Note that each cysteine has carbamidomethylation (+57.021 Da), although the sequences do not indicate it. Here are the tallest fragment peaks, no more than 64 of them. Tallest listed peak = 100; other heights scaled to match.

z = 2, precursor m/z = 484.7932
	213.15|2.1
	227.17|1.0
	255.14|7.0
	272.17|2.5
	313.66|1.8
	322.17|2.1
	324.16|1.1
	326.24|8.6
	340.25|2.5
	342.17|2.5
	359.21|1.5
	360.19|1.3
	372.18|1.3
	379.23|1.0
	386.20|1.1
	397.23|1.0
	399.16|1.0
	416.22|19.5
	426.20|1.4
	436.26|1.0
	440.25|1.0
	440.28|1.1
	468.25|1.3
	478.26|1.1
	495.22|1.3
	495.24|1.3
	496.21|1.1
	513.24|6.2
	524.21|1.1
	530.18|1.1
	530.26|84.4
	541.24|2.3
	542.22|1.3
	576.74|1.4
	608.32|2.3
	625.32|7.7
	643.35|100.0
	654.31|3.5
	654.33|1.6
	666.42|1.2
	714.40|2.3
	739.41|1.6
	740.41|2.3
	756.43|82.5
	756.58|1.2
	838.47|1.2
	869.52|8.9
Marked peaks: y2 +PR at 272.17; y3 +S at 359.21; y4 +G at 416.22; y5 +N at 530.26; y6 +L at 643.35; y6²⁺ at 322.17; y7 +L at 756.43; y8 +L at 869.52; b2 +VL at 213.15; b3 +L at 326.24; y2-NH3 at 255.14; y3-NH3 at 342.17; y5-NH3 at 513.24; y6-NH3²⁺ at 313.66; y7-NH3 at 739.41
Peptide: VLLLNGSPR
Confidence in the match: 0.99
Alternative assignments: none found
Formula: C43H77N13O12
Calculated mass: 967.5815 Da
Matched intensity: 86%
Bonds covered: 7 of 8
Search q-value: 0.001
Precursor neutral mass: 967.572 Da
Stretches of unproven order: P8-R9

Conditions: Proteolytic enzyme: trypsin.